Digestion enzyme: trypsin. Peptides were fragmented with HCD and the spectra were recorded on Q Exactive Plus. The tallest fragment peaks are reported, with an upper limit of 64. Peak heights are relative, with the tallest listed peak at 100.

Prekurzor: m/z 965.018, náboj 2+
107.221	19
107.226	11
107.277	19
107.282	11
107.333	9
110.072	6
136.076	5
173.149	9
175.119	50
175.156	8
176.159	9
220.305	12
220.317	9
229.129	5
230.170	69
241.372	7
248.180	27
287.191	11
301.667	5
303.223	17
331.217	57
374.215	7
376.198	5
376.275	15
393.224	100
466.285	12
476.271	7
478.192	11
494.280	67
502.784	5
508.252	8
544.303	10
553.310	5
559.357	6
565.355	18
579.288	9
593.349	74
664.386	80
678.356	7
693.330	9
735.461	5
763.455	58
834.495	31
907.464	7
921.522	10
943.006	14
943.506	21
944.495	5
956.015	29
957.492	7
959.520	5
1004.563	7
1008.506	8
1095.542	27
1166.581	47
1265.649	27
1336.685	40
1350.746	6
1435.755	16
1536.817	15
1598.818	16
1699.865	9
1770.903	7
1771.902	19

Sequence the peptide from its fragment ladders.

A neutral mass of 1928.021 Da follows from the precursor at m/z 965.018 with charge 2+.

The y ions, taken from the C-terminus, build up from water plus a proton (19.018):
y1 175.119: +156.101 = R
y3 393.224: +218.105 = a gap that may be A + F (this step gives no order)
y4 508.252: +115.028 = D
y5 579.288: +71.036 = A
y6 678.356: +99.068 = V
y8 907.464: +229.108 = a gap that may be Q + T (this step gives no order)
y9 1008.506: +101.042 = T
y10 1095.542: +87.036 = S
y11 1166.581: +71.039 = A
y12 1265.649: +99.068 = V
y13 1336.685: +71.036 = A
y14 1435.755: +99.070 = V
y15 1598.818: +163.063 = Y
MH+ minus the last y ion: 330.21 = T with the terminal +229.16

b series from the N-terminal end, starting value H+ (1.007):
b1 331.217: +330.210 = T with the terminal +229.16
b2 494.280: +163.063 = Y
b3 593.349: +99.069 = V
b4 664.386: +71.037 = A
b5 763.455: +99.069 = V
b6 834.495: +71.040 = A
b7 921.522: +87.027 = S
b? 1350.746: +429.224 = a gap, left open
b? 1536.817: +186.071 = a gap that may be W, or A + D, or E + G (this step gives no order)
Last b ion to whole peptide (MH+, less water): 374.20 = a gap, left open

Result: [TMT6plex]-TYVAVAST[gap 229.108]VAD[gap 218.105]R, incomplete where a mass is shown.

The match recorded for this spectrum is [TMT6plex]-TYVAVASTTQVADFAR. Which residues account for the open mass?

The gap of 229.108 is TQ, calculated 229.106.
The gap of 218.105 is FA, calculated 218.106.
The whole peptide comes to 1928.021 Da, against 1928.021 measured.

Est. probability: 99%
Fragment matches: immonium Y (136.076); y(1) (175.119); y(2)-NH3 (229.129); tag ion (230.170); a(1) (303.223); b(1) (331.217); y(3)-NH3 (376.198); y(3) (393.224); a(2) (466.285); b(2)-H2O (476.271); b(2) (494.280); y(4) (508.252); a(3) (565.355); y(5) (579.288); b(3) (593.349); b(4) (664.386); y(6) (678.356); a(5) (735.461); b(5) (763.455); b(6) (834.495); y(8) (907.464); b(7) (921.522); parent-H2O++ (956.015); b(8)-H2O (1004.563); y(9) (1008.506); y(10) (1095.542); y(11) (1166.581); y(12) (1265.649); y(13) (1336.685); b(11) (1350.746); y(14) (1435.755); b(13) (1536.817); y(15) (1598.818)